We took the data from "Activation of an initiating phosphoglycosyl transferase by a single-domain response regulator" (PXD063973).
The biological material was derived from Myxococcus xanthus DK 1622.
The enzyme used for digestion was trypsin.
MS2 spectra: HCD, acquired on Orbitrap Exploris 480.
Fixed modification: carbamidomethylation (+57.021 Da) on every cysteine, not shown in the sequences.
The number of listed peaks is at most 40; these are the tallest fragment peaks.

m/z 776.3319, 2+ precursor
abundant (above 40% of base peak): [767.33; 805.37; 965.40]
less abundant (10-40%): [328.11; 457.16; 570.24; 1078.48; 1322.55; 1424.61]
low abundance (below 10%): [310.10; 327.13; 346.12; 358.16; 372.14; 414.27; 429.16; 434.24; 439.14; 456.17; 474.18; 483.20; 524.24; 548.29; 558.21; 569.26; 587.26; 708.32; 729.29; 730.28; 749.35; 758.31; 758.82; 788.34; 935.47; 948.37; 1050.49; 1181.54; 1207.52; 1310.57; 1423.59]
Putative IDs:
#1 QTDELCPCNWTK 99%
Modified residues: only the fixed ones
Calculated mass: 1550.6494 Da
Error: -0.1 ppm
Share of listed intensity explained: 86%
Cleavages seen: 9 of 11
Protein match: Alkyl hydroperoxide reductase C (ahpC, Q1DC07)
Residues: 160-171
Neutral mass: 1550.649 Da
Cleavage: one end was not made by the enzyme
Identified fragments:
| m/z | ion |
|---|---|
| 805.37 | y6 |
| 767.33 | prec-H2O(2+) |
| 965.40 | y7 |
| 457.16 | b4-NH3 |
| 1322.55 | y10 |
| 1078.48 | y8 |
| 570.24 | b5-NH3 |
| 328.11 | b3-NH3 |
| 548.29 | y4 |
| 569.26 | b5-H2O |
| 474.18 | b4 |
| 729.29 | b6-H2O |
| 948.37 | y7-NH3 |
| 456.17 | b4-H2O |
| 1207.52 | y9 |
| 434.24 | y3 |
| 372.14 | internal PCN |
| 483.20 | y7(2+) |
| 327.13 | b3-H2O |
| 708.32 | y5 |
| 1423.59 | y11 |
| 788.34 | y6-NH3 |
| 587.26 | b5 |
| 358.16 | internal DEL |
| 346.12 | internal TDE |
| 558.21 | internal PCNW |
| 730.28 | b6-NH3 |